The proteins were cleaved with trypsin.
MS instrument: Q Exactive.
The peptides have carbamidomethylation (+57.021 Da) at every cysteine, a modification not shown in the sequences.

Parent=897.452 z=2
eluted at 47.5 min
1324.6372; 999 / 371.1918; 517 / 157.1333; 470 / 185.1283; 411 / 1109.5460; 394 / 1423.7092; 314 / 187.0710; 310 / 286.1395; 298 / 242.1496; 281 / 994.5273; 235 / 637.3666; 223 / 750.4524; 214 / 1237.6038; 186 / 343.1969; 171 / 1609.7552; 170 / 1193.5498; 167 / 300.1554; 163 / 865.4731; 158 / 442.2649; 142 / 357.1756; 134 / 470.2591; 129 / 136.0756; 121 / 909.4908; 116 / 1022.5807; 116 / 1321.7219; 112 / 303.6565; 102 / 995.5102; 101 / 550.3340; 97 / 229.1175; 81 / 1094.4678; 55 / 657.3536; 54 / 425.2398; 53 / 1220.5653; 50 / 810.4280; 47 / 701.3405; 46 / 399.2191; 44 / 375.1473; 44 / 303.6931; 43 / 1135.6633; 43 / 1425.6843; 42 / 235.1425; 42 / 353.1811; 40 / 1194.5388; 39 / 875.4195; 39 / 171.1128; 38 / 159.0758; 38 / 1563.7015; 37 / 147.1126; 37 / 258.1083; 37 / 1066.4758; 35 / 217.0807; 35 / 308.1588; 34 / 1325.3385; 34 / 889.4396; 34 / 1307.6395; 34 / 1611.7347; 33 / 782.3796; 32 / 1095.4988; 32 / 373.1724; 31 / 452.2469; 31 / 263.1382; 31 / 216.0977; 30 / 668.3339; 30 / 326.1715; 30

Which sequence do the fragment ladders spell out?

The 2+ precursor at m/z 897.452 corresponds to a neutral mass of 1792.889 Da.

y series, read from the C-terminus, beginning at water plus a proton (19.018):
y(n) 550.3340: +531.3162 = an unread stretch
y(n) 637.3666: +87.0326 = S
y(n) 750.4524: +113.0858 = L/I
y(n) 865.4731: +115.0207 = D
y(n) 994.5273: +129.0542 = E
y(n) 1109.5460: +115.0187 = D
y(n) 1237.6038: +128.0578 = Q
y(n) 1324.6372: +87.0334 = S
y(n) 1423.7092: +99.0720 = V
y(n) 1609.7552: +186.0460 = possibly A + D, or E + G
Between the last y ion and the whole peptide (MH+): 184.14 = an unread stretch

The b ions, taken from the N-terminus, build up from a proton (1.007):
b2 185.1283: +184.1210 = possibly A + L/I
b3 242.1496: +57.0213 = G
b4 371.1918: +129.0422 = E
b5 470.2591: +99.0673 = V

Partial sequence: [184.1210 Da]GEVSQDEDLS[531.3162 Da]. L = Leu or Ile.

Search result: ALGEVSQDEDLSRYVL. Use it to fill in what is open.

184.1210 Da is AL, whose residues add up to 184.121.
531.3162 Da is RYVL, whose residues add up to 531.317.
The peptide's calculated mass is 1792.884 Da.

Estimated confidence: near certain
Assignments:
136.08: imm Y
157.13: a2
159.08: internal GE-CO
171.11: internal LG
185.13: b2
187.07: internal GE
216.10: internal SQ
229.12: internal EV
235.14: internal YV-CO
242.15: b3
263.14: internal YV
286.14: internal GEV
300.16: internal LGE
343.20: a4
353.18: b4-H2O
371.19: b4
373.17: internal GEVS
442.26: a5
452.25: b5-H2O
470.26: b5
550.33: y4
637.37: y5
750.45: y6
865.47: y7
994.53: y8
1109.55: y9
1220.57: y10-NH3
1237.60: y10
1324.64: y11
1423.71: y12
1609.76: y14